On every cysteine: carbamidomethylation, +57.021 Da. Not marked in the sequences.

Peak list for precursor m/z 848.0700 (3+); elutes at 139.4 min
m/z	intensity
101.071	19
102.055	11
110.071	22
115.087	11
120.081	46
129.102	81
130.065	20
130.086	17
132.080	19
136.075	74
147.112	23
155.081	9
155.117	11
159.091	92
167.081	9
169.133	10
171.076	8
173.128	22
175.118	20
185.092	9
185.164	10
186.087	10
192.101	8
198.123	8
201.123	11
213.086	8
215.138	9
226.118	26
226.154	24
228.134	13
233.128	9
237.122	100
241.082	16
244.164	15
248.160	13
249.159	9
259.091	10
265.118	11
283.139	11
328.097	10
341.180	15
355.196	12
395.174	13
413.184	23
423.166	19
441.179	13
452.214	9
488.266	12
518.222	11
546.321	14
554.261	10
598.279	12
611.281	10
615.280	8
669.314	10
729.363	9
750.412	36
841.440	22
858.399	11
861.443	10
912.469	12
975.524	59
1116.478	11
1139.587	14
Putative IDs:
  TYPKDPYQEEEWPQGFGQLTK as its M+1 isotope [90%]
PTMs: none
Calculated monoisotopic mass: 2540.1860 Da
Organism: Homo sapiens
Observed mass: 2541.188 Da (M+1 peak)
Order not fixed by the main ion series: T1-Y2, P3-W12, P13-Q14, G15-F16, G17-L19
Annotated peaks: 147.112 -> y1+ | 248.160 -> y2+ | 546.321 -> y5+ | 750.412 -> y7+ | 975.524 -> y9+ | 488.266 -> y9++ | 265.118 -> b2+ | 129.102 -> y1-H2O+ | 130.086 -> y1-NH3+ | 861.443 -> y8-NH3+ | 237.122 -> a2+ | 185.092 -> internal DP-CO | 186.087 -> internal QG | 198.123 -> internal PQ-CO | 213.086 -> internal DP | 215.138 -> internal LT | 226.118 -> internal PQ | 226.154 -> internal PK | 241.082 -> internal EE-H2O | 259.091 -> internal EE | 283.139 -> internal PQG | 341.180 -> internal PKD | 413.184 -> internal EWP | 518.222 -> internal PYQE | 101.071 -> imm(Q) | 102.055 -> imm(E) | 120.081 -> imm(F) | 136.075 -> imm(Y) | 159.091 -> imm(W)

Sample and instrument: The sample was obtained from Homo sapiens. Experimental condition: strain: HUVEC (primary human umbilical vein endothelial cells); material: endothelial cells; treatment: interleukin 1-beta; extract: cytoplasmic fraction; method: Q Exactive, data-dependent acquisition, label-free. The proteins were cleaved with trypsin. The peptide ions were fragmented by HCD.